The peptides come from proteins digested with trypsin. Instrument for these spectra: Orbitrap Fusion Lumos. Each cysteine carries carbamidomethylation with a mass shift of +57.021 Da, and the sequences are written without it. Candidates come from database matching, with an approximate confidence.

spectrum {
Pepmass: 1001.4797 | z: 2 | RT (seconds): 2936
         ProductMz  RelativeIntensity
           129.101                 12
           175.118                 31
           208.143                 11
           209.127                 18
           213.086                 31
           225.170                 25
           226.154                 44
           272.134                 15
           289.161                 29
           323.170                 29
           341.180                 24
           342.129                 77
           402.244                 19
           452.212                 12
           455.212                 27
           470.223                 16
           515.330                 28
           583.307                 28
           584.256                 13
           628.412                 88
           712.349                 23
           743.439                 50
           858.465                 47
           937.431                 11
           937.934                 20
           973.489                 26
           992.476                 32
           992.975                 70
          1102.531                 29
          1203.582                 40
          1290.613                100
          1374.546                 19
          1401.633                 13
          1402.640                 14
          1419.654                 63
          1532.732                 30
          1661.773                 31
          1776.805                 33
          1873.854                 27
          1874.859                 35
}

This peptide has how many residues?
It has 17 residues.

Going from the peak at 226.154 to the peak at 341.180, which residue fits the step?
For a gap of 115.026, the match is aspartate (D), with residue mass 115.027.

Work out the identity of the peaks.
{"175.12": "y1", "289.16": "y2", "402.24": "y3", "515.33": "y4", "628.41": "y5", "743.44": "y6", "858.47": "y7", "973.49": "y8", "1102.53": "y9", "1203.58": "y10", "1290.61": "y11", "1419.65": "y12", "1532.73": "y13", "1661.77": "y14", "1776.81": "y15", "1873.85": "y16", "937.43": "y16^2", "226.15": "b2", "341.18": "b3", "470.22": "b4", "583.31": "b5", "712.35": "b6", "1374.55": "b12", "272.13": "y2-17", "1401.63": "y12-18", "1402.64": "y12-17", "208.14": "b2-18", "209.13": "b2-17", "323.17": "b3-18", "452.21": "b4-18", "992.48": "prec-18^2", "992.98": "prec-17^2", "213.09": "int(PD)", "342.13": "int(PDE)", "455.21": "int(PDEL)", "584.26": "int(PDELE)", "937.93": "y16^2+i", "1874.86": "y16+i"}

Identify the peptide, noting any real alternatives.
1. KPDELESTEDDDILINR 0.99

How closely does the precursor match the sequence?
The calculated m/z equals 1001.4842; accordingly, the error equals -4.5 ppm.

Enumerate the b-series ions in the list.
b2, b3, b4, b5, b6 and b12.